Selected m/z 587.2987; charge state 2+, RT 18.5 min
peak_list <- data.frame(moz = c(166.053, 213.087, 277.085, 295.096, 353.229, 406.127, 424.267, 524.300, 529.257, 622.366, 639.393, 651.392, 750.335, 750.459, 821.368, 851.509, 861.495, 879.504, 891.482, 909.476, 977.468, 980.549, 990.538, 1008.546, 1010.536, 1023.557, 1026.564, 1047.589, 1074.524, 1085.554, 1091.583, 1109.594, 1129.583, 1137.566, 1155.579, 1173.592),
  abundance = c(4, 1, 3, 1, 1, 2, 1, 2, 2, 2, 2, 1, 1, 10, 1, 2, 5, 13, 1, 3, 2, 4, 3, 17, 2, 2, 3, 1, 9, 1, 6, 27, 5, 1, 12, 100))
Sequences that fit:
#1 VPRAPTKEEM[+15.9949]	confident, 99%
Formula: C49H84N14O17S | Monoisotopic mass: 1172.5860 Da | Share of listed intensity explained: 72% | Source protein: Abnormal spindle-like microcephaly-associated protein (ASPM, Q8IZT6) | Position in protein: 742-751 | Protein's organism: Homo sapiens
Fragment annotation:
166.053  y1
295.096  y2
750.335  y6
821.368  y7
977.468  y8
1074.524  y9
353.229  b3
424.267  b4
622.366  b6
750.459  b7
879.504  b8
1008.546  b9
277.085  y2-H2O
406.127  y3-H2O
529.257  y9-NH3 2+
861.495  b8-H2O
990.538  b9-H2O
851.509  a8
980.549  a9
1173.592  p
651.392  internal PRAPTK

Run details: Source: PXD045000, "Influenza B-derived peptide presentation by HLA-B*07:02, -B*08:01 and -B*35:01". The sample under study is from Homo sapiens. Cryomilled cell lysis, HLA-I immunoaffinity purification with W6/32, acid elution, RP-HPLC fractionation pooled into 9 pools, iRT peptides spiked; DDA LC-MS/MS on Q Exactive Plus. Conditions of this sample: strain: C1R.B*07:02; material: B-lymphoblastoid cells; genotype: transfected with HLA-B*07:02; treatment: uninfected; extract: HLA class I peptides immunopurified with W6/32 antibody; fraction: pool 7. Note that the peptides were measured with no protease digestion.